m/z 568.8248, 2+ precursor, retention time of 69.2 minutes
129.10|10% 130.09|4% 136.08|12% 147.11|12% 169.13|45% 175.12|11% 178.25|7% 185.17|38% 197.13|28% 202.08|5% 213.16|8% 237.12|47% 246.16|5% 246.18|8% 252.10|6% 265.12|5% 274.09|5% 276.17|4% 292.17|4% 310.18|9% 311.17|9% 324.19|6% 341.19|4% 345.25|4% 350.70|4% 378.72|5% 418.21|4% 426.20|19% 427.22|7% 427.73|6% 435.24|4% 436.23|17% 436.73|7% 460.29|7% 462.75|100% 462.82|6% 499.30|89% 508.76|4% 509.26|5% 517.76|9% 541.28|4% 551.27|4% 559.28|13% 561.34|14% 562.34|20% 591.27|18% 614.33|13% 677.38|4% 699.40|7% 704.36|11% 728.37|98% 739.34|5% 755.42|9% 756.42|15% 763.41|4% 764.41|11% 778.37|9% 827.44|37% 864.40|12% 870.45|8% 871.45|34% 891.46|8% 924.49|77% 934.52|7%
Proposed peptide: LVPVNDPNLR (prob. 0.99)
PTMs: none
Chemical formula: C50H85N15O15
Error: +0.1 ppm
Intensity explained: 55%
Cleavages seen: 6 of 9
Protein: Kettin homolog (ketn-1, V6CLP5)
Organism: Caenorhabditis elegans
Neutral mass: 1135.635 Da
Explained peaks:
129.10|10%(?) 130.09|4%(?) 136.08|12%(?) 147.11|12%(?) 169.13|45%(int. VP-28) 175.12|11%(y(1)) 178.25|7%(?) 185.17|38%(a(2)) 197.13|28%(int. VP) 202.08|5%(?) 213.16|8%(b(2)) 237.12|47%(?) 246.16|5%(?) 246.18|8%(?) 252.10|6%(?) 265.12|5%(?) 274.09|5%(?) 276.17|4%(?) 292.17|4%(?) 310.18|9%(?) 311.17|9%(int. PVN) 324.19|6%(?) 341.19|4%(?) 345.25|4%(?) 350.70|4%(?) 378.72|5%(?) 418.21|4%(?) 426.20|19%(int. PVND) 427.22|7%(?) 427.73|6%(?) 435.24|4%(?) 436.23|17%(?) 436.73|7%(?) 460.29|7%(?) 462.75|100%(y(8)^2) 462.82|6%(?) 499.30|89%(y(4)) 508.76|4%(?) 509.26|5%(?) 517.76|9%(?) 541.28|4%(?) 551.27|4%(?) 559.28|13%(?) 561.34|14%(?) 562.34|20%(?) 591.27|18%(?) 614.33|13%(y(5)) 677.38|4%(?) 699.40|7%(?) 704.36|11%(?) 728.37|98%(y(6)) 739.34|5%(?) 755.42|9%(?) 756.42|15%(?) 763.41|4%(?) 764.41|11%(?) 778.37|9%(?) 827.44|37%(y(7)) 864.40|12%(?) 870.45|8%(?) 871.45|34%(?) 891.46|8%(?) 924.49|77%(y(8)) 934.52|7%(?)

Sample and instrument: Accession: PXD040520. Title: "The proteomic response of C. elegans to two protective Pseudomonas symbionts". The sample was sourced from Caenorhabditis elegans. Conditions of this sample: material: whole body; genotype: wild type; treatment: Escherichia coli OP50 (control); time: 12 h post L4 (young adult); medium: peptone-free medium plates. The peptides come from proteins digested with trypsin. Mass spectrometer Orbitrap Fusion Lumos, fragmentation HCD.